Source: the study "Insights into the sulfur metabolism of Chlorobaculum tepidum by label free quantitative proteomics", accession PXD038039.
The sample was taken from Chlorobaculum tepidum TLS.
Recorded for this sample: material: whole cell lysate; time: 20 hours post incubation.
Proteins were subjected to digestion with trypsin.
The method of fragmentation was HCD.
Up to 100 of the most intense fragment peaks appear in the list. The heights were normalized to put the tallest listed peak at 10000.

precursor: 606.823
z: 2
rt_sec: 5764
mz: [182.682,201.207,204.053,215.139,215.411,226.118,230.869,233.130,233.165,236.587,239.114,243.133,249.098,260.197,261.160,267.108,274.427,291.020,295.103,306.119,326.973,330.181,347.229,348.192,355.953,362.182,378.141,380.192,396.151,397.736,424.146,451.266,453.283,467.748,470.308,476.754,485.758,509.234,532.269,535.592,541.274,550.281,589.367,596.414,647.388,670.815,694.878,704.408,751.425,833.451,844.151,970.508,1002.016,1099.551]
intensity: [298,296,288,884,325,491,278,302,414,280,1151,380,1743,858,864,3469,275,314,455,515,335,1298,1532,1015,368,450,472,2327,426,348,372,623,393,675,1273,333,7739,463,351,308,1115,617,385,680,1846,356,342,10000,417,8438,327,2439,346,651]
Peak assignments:
451.266,y3
647.388,y5
704.408,y6
833.451,y7
970.508,y8
485.758,y8(2+)
1099.551,y9
550.281,y9(2+)
243.133,b2
380.192,b3
509.234,b4
476.754,y8-H2O(2+)
541.274,y9-H2O(2+)
362.182,b3-H2O
215.139,a2
239.114,EH-CO internal
249.098,EH-H2O internal
267.108,EH internal
378.141,EHE-H2O internal
396.151,EHE internal
ID: IEHEGPVYLR
How sure: firm, 99%
PTMs: none; Formula: C55H85N15O16; Bond coverage: 6 of 9; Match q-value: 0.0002; Protein match: Transketolase, C-terminal subunit (CT0804, Q8KE86); Position in protein: 167-176; Observed mass: 1211.631 Da; Stretches of unproven order: P6-V7, Y8-R10